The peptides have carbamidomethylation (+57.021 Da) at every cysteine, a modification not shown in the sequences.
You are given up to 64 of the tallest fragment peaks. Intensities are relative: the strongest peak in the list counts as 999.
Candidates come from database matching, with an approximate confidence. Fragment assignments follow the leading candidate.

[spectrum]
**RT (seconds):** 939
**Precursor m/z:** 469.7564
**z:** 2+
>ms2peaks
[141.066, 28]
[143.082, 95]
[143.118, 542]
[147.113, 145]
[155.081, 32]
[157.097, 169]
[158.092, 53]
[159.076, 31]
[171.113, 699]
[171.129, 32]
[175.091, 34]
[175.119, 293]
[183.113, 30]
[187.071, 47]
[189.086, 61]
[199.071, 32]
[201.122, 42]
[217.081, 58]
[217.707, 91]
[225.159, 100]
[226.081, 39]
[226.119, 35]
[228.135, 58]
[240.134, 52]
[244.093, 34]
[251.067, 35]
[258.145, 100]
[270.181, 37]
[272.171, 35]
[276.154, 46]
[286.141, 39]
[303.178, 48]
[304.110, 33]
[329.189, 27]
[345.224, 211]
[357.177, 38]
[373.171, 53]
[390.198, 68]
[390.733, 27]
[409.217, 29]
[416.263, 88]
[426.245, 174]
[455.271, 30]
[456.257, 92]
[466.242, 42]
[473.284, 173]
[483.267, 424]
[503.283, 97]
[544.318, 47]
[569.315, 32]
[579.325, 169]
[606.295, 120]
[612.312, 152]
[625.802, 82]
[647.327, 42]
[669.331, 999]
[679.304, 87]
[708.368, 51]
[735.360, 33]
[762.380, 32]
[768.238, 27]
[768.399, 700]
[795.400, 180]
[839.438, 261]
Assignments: 175.119 y1; 272.171 y2; 426.245 y4; 483.267 y5; 612.312 y6; 669.331 y7; 768.399 y8; 839.438 y9; 171.113 b2; 270.181 b3; 158.092 y1-17; 409.217 y4-17; 466.242 y5-17; 143.118 a2; 155.081 internal-GP; 157.097 internal-VG; 159.076 internal-GE-28; 187.071 internal-GE; 226.081 internal-GEG-18; 228.135 internal-AVG; 244.093 internal-GEG; 286.141 internal-VGE; 357.177 internal-AVGE
First choice: VAVGEGPGPR
Reliability: almost certain, 99%
Formula: C40H67N13O13; Theoretical neutral mass: 937.4981 Da; Precursor error: +0.1 ppm; Explained intensity: 63%; Cleavages seen: 8 of 9; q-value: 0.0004; Observed mass: 937.498 Da; Peptide ends: one end was not made by the enzyme

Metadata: The sample was taken from Bos taurus. Sample details: material: anterior pituitary; treatment: high plane of nutrition; time: 21 weeks of age. Protein digestion was performed with trypsin. Spectra were recorded on Q Exactive HF using HCD fragmentation.